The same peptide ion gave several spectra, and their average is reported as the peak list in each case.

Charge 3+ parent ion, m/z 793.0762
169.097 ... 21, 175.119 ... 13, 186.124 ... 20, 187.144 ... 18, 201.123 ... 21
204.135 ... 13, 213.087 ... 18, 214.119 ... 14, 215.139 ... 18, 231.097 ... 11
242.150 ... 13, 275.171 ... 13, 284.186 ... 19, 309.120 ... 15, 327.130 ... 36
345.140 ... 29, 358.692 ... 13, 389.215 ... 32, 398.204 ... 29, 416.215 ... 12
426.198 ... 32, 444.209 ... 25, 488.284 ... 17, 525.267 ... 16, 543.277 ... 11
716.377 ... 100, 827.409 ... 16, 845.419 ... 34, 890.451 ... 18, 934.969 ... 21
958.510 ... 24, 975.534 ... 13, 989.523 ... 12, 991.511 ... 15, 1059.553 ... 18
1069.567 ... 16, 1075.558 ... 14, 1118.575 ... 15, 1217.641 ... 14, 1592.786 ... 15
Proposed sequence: ETN[Deamidated]VVLKPGMTFTIEPMVNAGK - 90%
Mods: deamidation on N3; Chemical formula: C105H173N25O33S2; Calculated mass: 2376.2069 Da; Bonds covered: 10 of 21; From protein: Methionine aminopeptidase (map, P0AE18); Protein positions: 190-211; Protein's organism: Escherichia coli
Labelled peaks:
m/z 186.124: y2-H2O
m/z 204.135: y2
m/z 213.087: b2-H2O
m/z 231.097: b2
m/z 275.171: y3
m/z 358.692: y7^2+
m/z 389.215: y4
m/z 488.284: y5
m/z 716.377: y7
m/z 827.409: y8-H2O
m/z 845.419: y8
m/z 958.510: y9
m/z 1059.553: y10
m/z 1592.786: y15

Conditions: Material from Escherichia coli was analysed. Fragmentation = HCD.